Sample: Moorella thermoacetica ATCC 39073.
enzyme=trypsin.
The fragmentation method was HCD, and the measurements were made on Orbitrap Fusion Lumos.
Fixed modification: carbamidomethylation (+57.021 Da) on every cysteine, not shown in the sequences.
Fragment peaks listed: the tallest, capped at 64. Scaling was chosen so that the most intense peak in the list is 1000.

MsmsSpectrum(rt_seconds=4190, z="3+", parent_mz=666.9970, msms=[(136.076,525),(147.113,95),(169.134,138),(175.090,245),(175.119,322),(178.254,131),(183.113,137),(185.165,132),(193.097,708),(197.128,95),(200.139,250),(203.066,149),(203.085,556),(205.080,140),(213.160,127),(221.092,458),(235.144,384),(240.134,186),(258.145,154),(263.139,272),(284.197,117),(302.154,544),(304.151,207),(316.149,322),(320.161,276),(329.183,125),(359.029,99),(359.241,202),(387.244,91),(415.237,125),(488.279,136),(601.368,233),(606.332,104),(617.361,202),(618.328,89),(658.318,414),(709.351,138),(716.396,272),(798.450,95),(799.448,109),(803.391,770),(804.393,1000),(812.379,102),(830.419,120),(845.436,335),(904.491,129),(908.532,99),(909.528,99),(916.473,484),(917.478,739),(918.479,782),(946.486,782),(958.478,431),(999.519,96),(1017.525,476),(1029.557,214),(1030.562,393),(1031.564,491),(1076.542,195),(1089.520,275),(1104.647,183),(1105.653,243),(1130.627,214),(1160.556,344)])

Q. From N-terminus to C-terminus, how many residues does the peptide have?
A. 19 residues.

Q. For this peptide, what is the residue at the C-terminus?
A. K (lysine).

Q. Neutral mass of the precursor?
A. Take the m/z, subtract 1.00728, multiply what remains by 3, and you get 1997.969 Da.

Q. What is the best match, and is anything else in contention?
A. GYVYVASVAMGASHSQLMK
Estimated confidence: 0.99
Alternatives: none

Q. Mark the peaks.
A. y1 +K (147.113); y5 (606.332); y7 +SH (830.419); y9 +GA (958.478); y10 +M (1089.520); y11 +A (1160.556); y14++ +ASV (709.351); b2 +GY (221.092); b3 +V (320.161); b3-H2O (302.154); a2 (193.097); int VAS-H2O (240.134); int VAS (258.145); int SQL (329.183); Y immonium (136.076)

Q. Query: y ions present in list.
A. y1, y5, y7, y9, y10, y11 and y14.

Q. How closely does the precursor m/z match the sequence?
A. Since the calculated m/z is 666.9974, the error works out to -0.6 ppm.

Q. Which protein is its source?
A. Pyruvate:ferredoxin oxidoreductase (Moth_0064, Q2RMD6), residues 1037 to 1055.